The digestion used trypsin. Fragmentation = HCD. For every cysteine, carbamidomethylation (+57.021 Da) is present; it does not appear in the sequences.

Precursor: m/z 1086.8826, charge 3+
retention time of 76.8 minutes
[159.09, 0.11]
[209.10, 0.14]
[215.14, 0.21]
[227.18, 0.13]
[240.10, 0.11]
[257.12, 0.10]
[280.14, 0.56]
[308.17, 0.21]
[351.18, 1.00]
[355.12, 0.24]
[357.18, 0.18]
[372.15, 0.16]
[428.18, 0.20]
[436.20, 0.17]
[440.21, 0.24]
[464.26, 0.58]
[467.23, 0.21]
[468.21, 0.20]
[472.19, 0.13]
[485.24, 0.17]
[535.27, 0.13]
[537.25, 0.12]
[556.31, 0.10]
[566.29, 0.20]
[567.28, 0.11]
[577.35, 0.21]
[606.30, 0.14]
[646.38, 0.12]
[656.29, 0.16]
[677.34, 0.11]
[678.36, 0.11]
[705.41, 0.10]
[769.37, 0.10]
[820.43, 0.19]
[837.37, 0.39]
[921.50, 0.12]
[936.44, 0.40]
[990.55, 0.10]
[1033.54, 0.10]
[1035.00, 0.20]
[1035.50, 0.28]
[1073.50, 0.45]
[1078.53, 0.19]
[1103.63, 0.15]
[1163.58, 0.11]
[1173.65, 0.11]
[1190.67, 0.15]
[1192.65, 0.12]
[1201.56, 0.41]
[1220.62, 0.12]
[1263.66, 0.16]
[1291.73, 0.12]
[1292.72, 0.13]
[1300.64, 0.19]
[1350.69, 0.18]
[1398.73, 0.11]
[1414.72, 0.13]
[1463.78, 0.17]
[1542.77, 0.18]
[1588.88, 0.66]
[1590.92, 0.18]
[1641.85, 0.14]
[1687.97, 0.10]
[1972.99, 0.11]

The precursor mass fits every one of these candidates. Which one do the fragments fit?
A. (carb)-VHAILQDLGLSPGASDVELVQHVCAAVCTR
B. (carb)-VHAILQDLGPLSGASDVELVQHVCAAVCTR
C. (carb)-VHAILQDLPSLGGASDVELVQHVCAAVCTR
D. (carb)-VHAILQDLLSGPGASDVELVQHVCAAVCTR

Choice A ((carb)-VHAILQDLGLSPGASDVELVQHVCAAVCTR). Looking at matched b and y ions, we get 24 for A, 20 for B, 19 for C and 21 for D.

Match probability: 99%
Marked peaks: b3 (351.18), b4 (464.26), b2 (280.14), y9 (1073.50), y10 (1201.56), y8 (936.44), y7 (837.37), y19^2 isotope (1035.50), b5 (577.35), y19^2 (1035.00), internal PGASD (428.18), b7 (820.43), y20^2 (1078.53), y11 (1300.64), y13 (1542.77), internal LQD (357.18), y3 (436.20), b10 (1103.63), b11 (1190.67), internal HA (209.10), y14 (1641.85), y5 (606.30), y4 (535.27), internal IL (227.18), y9^2 (537.25), y22^2 (1163.58), y6 (677.34), b14-NH3 (1398.73), b6 (705.41), b9 (990.55)